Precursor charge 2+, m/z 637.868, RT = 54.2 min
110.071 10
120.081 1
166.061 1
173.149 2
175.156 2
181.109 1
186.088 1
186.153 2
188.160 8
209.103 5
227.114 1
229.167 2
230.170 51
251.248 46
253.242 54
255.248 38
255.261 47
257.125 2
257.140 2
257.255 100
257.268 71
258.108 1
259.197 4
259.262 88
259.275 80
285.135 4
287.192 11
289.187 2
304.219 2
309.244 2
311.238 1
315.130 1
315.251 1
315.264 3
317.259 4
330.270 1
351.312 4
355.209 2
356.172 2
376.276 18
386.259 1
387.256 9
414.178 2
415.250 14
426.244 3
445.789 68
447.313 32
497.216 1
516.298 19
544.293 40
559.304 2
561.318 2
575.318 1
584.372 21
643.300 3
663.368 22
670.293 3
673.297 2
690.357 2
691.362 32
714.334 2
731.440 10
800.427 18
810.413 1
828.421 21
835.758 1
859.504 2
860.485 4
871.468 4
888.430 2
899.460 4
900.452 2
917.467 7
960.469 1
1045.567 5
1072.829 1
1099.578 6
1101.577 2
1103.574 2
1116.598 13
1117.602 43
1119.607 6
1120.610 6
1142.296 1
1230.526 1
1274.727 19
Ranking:
1) (+229.16)-GQEFHAK(+229.16), probability 0.99
Chemical formula: C52[13C]8H93N13[15N]2O15; Explained intensity: 32%; Bonds covered: 6 of 6; Source protein: Vitellogenin domain-containing protein (MGAL_10B068583, A0A8B6DJL7); Location: 1732-1738; Taxon: Mytilus galloprovincialis
Peak labels: 110.07 immonium H, 120.08 immonium F, 230.17 intact tag, 259.20 a(1), 287.19 b(1), 356.17 internal FHA, 376.28 y(1), 387.26 a(2), 414.18 internal EFH, 415.25 b(2), 447.31 y(2), 516.30 a(3), 544.29 b(3), 584.37 y(3), 663.37 a(4), 691.36 b(4), 731.44 y(4), 800.43 a(5), 810.41 b(5)-H2O, 828.42 b(5), 860.49 y(5), 871.47 a(6), 899.46 b(6), 1274.73 precursor

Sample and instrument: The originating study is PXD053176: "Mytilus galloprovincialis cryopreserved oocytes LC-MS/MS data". The sample analysed here came from Mytilus galloprovincialis. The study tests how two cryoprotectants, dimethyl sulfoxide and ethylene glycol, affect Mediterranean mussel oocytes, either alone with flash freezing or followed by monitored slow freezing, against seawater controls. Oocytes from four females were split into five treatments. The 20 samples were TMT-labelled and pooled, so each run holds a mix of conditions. Experimental condition: material: oocytes; multiplexed conditions: seawater control, DMSO 1.5 M, ethylene glycol 1.5 M, each cryoprotectant with flash freezing or monitored slow freezing; fraction: 4. For digestion, trypsin was used. Data were collected on LTQ Orbitrap Elite.